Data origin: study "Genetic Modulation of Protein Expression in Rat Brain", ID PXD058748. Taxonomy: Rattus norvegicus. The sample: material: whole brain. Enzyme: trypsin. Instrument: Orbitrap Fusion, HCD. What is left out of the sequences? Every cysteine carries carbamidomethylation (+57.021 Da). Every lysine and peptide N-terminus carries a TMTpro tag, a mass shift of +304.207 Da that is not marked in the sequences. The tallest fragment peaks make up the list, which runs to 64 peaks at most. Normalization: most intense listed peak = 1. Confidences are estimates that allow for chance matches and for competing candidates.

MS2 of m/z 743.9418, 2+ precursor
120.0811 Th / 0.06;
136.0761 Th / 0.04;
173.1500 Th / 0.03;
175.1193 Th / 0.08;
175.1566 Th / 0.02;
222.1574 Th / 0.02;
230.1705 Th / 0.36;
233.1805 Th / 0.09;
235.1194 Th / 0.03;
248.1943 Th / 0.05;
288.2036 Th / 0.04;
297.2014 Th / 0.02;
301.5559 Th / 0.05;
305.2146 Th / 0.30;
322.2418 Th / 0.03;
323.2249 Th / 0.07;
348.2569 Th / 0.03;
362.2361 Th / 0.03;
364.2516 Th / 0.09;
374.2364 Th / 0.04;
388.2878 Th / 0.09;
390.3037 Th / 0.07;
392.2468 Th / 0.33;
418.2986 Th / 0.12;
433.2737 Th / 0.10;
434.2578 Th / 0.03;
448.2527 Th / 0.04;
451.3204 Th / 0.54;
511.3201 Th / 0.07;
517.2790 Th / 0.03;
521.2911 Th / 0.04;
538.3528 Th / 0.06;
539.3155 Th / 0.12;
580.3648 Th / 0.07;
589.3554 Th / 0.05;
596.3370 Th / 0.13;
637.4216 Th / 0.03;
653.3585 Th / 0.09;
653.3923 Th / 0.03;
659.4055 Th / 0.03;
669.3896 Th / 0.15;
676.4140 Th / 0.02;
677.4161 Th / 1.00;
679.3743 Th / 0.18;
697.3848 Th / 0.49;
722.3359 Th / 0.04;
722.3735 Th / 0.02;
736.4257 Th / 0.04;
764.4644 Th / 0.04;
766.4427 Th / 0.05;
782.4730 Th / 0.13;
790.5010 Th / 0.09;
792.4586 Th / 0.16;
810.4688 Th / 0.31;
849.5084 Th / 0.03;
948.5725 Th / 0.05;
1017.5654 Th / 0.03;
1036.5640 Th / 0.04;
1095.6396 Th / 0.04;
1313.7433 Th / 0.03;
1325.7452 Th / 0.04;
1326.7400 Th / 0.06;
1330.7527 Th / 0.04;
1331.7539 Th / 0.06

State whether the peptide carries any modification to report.
No modifications to list.

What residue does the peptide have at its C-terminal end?
Lysine, i.e. K.

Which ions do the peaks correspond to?
451.3204  y1+ +K
580.3648  y2+ +E
677.4161  y3+ +P
790.5010  y4+ +L
948.5725  y6+ +GT
1095.6396  y7+ +F
392.2468  b1+ +S
539.3155  b2+ +F
596.3370  b3+ +G
697.3848  b4+ +T
810.4688  b5+ +L
1036.5640  b7+ +PE
659.4055  y3-H2O+
679.3743  b4-H2O+
792.4586  b5-H2O+
364.2516  a1+
511.3201  a2+
669.3896  a4+
782.4730  a5+
120.0811  Imm-F
305.2146  intact tag

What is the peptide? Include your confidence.
SFGTLPEK [confident, 99%]

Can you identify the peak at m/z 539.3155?
The ion observed at m/z 539.3155 is b2+. It represents the first 2 residues (SF), charge 1+.

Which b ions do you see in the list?
b1, b2, b3, b4, b5 and b7.